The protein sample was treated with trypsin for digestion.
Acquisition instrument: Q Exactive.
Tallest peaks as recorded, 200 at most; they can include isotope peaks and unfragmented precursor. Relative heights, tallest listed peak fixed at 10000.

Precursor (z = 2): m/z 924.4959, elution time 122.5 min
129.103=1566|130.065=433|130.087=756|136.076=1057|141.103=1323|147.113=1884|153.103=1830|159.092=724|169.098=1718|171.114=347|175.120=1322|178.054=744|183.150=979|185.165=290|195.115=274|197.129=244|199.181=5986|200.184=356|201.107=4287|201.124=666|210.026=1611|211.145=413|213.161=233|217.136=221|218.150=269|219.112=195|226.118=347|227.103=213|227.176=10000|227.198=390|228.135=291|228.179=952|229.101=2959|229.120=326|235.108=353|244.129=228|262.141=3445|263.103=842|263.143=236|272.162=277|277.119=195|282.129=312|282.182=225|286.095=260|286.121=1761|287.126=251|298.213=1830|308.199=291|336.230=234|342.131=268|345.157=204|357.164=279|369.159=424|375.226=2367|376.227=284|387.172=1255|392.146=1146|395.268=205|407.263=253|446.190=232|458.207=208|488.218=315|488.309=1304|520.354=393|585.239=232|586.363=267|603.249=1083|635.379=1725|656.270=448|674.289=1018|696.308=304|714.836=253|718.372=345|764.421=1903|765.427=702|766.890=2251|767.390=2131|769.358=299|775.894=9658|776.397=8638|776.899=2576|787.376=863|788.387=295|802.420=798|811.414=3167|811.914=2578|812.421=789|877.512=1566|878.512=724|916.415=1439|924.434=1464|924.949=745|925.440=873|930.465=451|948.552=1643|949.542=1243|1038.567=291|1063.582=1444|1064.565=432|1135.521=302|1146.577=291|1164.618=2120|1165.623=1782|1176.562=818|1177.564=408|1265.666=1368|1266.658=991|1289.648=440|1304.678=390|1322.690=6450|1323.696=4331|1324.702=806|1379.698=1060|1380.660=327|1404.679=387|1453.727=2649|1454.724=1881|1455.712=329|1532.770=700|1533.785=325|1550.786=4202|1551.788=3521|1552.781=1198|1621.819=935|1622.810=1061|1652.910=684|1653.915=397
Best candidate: ILAPMGTTDAIEFLIDK 0.99
PTMs: none; Precursor mass error: +1.2 ppm; Matched intensity: 76%
What each peak is:
y(1)-H2O: 129.103
y(1)-NH3: 130.087
int. AP-CO: 141.103
y(1): 147.113
int. AP: 169.098
a(2): 199.181
a(2) iso1: 200.184
int. PM-CO: 201.107
int. ID-CO: 201.124
b(2): 227.176
b(2) iso1: 228.179
int. PM: 229.101
int. ID: 229.120
y(2)-H2O: 244.129
y(2): 262.141
y(2) iso1: 263.143
int. EF: 277.119
int. LAP: 282.182
int. PMG: 286.121
int. PMG iso1: 287.126
b(3): 298.213
y(3): 375.226
y(3) iso1: 376.227
int. PMGT: 387.172
b(4): 395.268
int. PMGTT: 488.218
y(4): 488.309
int. PMGTTD: 603.249
y(5): 635.379
y(6): 764.421
y(6) iso1: 765.427
y(14)-H2O++: 766.890
y(14)-H2O++ iso1: 767.390
y(14)++: 775.894
y(14)++ iso1: 776.397
y(14)++ iso2: 776.899
y(15)++: 811.414
y(15)++ iso1: 811.914
y(15)++ iso2: 812.421
y(7): 877.512
y(7) iso1: 878.512
y(8): 948.552
y(10): 1164.618
y(10) iso1: 1165.623
y(11): 1265.666
y(12)-H2O: 1304.678
y(12): 1322.690
y(12) iso1: 1323.696
y(12) iso2: 1324.702
y(13): 1453.727
y(13) iso1: 1454.724
y(14)-H2O: 1532.770
y(14)-H2O iso1: 1533.785
y(14): 1550.786
y(14) iso1: 1551.788
y(14) iso2: 1552.781
y(15): 1621.819
y(15) iso1: 1622.810